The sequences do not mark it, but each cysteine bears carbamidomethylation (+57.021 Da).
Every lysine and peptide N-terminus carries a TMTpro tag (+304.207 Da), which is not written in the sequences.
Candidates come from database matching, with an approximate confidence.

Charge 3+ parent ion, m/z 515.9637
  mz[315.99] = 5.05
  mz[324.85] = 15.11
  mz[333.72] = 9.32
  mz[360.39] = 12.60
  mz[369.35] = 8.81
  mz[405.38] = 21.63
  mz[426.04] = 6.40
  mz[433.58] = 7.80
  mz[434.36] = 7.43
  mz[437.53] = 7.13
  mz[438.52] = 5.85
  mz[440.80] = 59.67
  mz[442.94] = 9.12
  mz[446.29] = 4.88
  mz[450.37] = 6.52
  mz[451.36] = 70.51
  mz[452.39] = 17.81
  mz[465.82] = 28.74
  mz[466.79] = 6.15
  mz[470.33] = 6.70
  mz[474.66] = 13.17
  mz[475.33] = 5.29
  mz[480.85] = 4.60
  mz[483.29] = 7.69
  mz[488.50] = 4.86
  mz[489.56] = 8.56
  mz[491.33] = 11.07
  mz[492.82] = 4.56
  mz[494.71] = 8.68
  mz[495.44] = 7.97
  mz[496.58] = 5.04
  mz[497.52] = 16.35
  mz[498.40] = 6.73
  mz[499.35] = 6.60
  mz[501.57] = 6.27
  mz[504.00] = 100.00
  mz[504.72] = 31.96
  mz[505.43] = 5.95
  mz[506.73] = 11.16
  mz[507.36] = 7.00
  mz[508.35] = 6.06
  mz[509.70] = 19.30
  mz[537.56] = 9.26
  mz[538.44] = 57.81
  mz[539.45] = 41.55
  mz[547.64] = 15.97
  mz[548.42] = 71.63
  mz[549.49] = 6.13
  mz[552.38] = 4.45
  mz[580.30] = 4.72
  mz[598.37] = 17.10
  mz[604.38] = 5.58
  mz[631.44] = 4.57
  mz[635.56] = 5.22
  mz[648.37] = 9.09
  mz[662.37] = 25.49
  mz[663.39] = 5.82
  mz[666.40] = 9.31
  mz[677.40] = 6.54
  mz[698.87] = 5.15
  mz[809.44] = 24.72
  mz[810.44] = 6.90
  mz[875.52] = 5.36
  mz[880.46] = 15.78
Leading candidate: DEIFAQSK
Match confidence: 90%
Mods: only the fixed ones
Chemical formula: C57[13C]14H114N12[15N]4O21
Precursor mass error: -0.2 ppm
Intensity explained: 48%
Backbone bonds with an ion: 5 of 7
Residues the ladder does not order: D1-I3
Peaks accounted for: {"333.72": "y3 2+", "360.39": "y4-H2O 2+", "369.35": "y4 2+", "405.38": "b4 2+", "440.80": "b5 2+", "442.94": "y5 2+", "451.36": "y1", "452.39": "y1 isotope", "504.72": "b6 2+", "538.44": "y2", "548.42": "b7 2+", "648.37": "y3-H2O", "662.37": "b3", "663.39": "b3 isotope", "666.40": "y3", "809.44": "b4", "810.44": "b4 isotope", "880.46": "b5"}

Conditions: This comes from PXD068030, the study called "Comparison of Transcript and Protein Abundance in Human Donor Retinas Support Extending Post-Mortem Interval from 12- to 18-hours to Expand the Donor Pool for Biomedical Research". The sample derives from Homo sapiens. Sample details: material: retina (macular punch inferior to fovea); mixed in multiplex: post-mortem interval 12 h and 18 h, 7 donors; fraction: high pH fraction 25% acetonitrile. Protein digestion was performed with trypsin. Instrument = Orbitrap Eclipse; fragmentation = CID. Fragment tolerance: 0.5 m/z.